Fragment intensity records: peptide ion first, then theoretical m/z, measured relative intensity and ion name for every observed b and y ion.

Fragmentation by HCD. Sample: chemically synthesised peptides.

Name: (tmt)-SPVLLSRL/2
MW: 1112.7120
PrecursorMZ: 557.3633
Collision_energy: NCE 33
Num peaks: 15
132.102 30 y1
288.203 50 y2
317.202 999 b1
375.235 60 y3
399.266 50 y7++
414.255 30 b2
488.319 70 y4
491.816 799 b7++
513.323 370 b3
601.403 80 y5
626.407 679 b4
700.472 30 y6
739.492 280 b5
797.524 659 y7
826.524 100 b6

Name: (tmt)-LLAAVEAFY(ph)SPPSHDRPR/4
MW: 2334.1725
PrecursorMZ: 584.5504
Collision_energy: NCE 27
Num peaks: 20
175.119 20 y1
272.172 20 y2
428.273 40 y3
456.338 50 b2
480.214 559 y11+++
481.252 300 y8++
503.893 569 y12+++
524.768 360 y9++
527.375 200 b3
546.907 30 y13+++
579.930 30 y14+++
598.413 999 b4
646.283 509 y10++
697.481 480 b5
719.817 739 y11++
755.335 709 y12++
819.857 509 y13++
826.524 290 b6
869.391 50 y14++
897.561 110 b7

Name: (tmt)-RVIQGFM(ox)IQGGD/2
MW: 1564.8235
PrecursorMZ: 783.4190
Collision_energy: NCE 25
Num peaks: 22
134.045 20 y1
191.066 30 y2
248.088 30 y3
376.146 160 y4
386.271 60 b1
465.790 20 b6++
485.340 30 b2
489.230 60 y5
539.307 150 b7++
595.849 200 b8++
598.424 130 b3
636.266 50 y6
659.879 999 b9++
688.390 340 b10++
716.900 380 b11++
726.482 80 b4
840.356 40 y8
930.572 80 b6
968.414 40 y9
1077.608 70 b7
1081.498 20 y10
1190.692 120 b8

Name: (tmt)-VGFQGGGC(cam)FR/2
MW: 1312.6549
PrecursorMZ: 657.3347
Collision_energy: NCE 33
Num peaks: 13
175.119 669 y1
322.187 120 y2
329.239 729 b1
386.260 280 b2
533.328 300 b3
653.282 410 y6
661.387 390 b4
718.409 150 b5
775.430 160 b6
781.341 250 y7
832.451 340 b7
985.431 999 y9
992.482 370 b8

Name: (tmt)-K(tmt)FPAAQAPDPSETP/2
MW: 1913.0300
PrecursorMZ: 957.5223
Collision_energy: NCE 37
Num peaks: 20
116.071 151 y1
217.118 139 y2
433.193 12 y4
530.246 128 y5
586.863 941 b7++
635.390 35 b8++
692.903 999 b9++
734.497 511 b2
741.429 12 b10++
742.325 35 y7
784.945 46 b11++
813.362 12 y8
831.549 23 b3
849.467 70 b12++
899.991 12 b13++
902.586 209 b4
973.624 290 b5
1101.682 569 b6
1172.719 430 b7
1384.799 186 b9

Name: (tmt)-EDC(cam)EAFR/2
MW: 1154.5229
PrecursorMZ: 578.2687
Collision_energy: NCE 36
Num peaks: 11
175.119 999 y1
322.187 70 y2
359.213 170 b1
393.224 490 y3
474.240 579 b2
522.267 50 y4
634.270 290 b3
682.298 749 y5
763.313 779 b4
797.325 240 y6
834.350 839 b5

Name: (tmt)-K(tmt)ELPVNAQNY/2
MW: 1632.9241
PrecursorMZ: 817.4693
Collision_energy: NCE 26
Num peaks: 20
182.081 30 y1
296.124 100 y2
424.183 60 y3
495.220 20 y4
513.342 150 b5++
570.363 360 b6++
587.428 60 b1
605.882 450 b7++
609.263 30 y5
669.911 999 b8++
716.471 160 b2
726.932 839 b9++
805.384 170 y7
829.555 410 b3
918.468 40 y8
926.608 20 b4
1025.676 200 b5
1139.719 180 b6
1210.756 200 b7
1338.815 140 b8

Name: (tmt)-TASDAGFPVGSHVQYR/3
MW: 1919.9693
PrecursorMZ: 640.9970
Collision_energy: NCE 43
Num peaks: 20
175.119 210 y1
331.218 160 b1
338.182 100 y2
351.688 80 y5++
402.255 130 b2
423.714 50 y7++
466.241 130 y3
473.249 30 y8++
489.287 110 b3
521.775 30 y9++
565.309 200 y4
604.314 909 b4
675.351 350 b5
702.368 110 y5
732.373 999 b6
789.400 80 y6
846.422 420 y7
879.441 200 b7
945.490 180 y8
1042.543 240 y9

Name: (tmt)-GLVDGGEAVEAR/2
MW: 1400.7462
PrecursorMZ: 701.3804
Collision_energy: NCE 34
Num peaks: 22
175.119 340 y1
246.156 999 y2
287.192 160 b1
375.199 30 y3
400.276 300 b2
474.267 20 y4
499.344 210 b3
545.304 280 y5
614.371 869 b4
671.393 60 b5
674.347 30 y6
728.414 100 b6
731.368 20 y7
788.390 959 y8
857.457 320 b7
903.417 160 y9
928.494 380 b8
1002.485 190 y10
1027.562 200 b9
1115.569 80 y11
1156.605 440 b10
1227.642 110 b11

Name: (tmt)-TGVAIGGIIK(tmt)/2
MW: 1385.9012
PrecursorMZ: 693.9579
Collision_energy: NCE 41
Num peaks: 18
331.218 270 b1
376.276 749 y1
388.239 529 b2
487.308 809 b3
489.360 430 y2
558.345 999 b4
602.444 100 y3
659.465 190 y4
671.429 310 b5
716.487 589 y5
728.450 220 b6
785.472 490 b7
829.571 210 y6
898.556 260 b8
900.608 250 y7
999.676 40 y8
1011.640 110 b9
1056.698 90 y9

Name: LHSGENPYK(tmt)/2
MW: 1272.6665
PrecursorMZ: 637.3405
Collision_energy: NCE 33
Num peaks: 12
251.150 959 b2
338.182 230 b3
376.276 90 y1
524.246 150 b5
539.339 40 y2
580.799 200 y8++
636.392 360 y3
638.289 999 b6
750.435 140 y4
879.477 50 y5
936.499 100 y6
1023.531 290 y7

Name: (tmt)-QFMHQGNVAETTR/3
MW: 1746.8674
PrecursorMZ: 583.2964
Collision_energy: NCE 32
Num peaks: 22
120.081 20 immonium F
175.119 160 y1
358.229 100 b1
377.214 130 y3
387.202 370 b4++
451.231 539 b5++
479.742 310 b6++
488.246 40 y9++
505.297 380 b2
536.763 400 b7++
556.776 120 y10++
586.298 250 b8++
621.816 80 b9++
636.338 799 b3
676.362 200 y6
686.337 90 b10++
736.861 30 b11++
773.397 460 b4
790.405 230 y7
847.427 999 y8
975.485 370 y9
1112.544 70 y10

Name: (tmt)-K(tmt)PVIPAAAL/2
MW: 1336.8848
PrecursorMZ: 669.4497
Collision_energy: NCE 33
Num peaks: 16
132.102 40 y1
203.139 80 y2
274.176 30 y3
442.266 300 y5
448.820 859 b4++
497.347 70 b5++
532.865 569 b6++
555.350 30 y6
568.384 999 b7++
587.428 200 b1
603.902 789 b8++
751.471 30 y8
783.549 120 b3
896.633 410 b4
1064.723 30 b6
1135.760 40 b7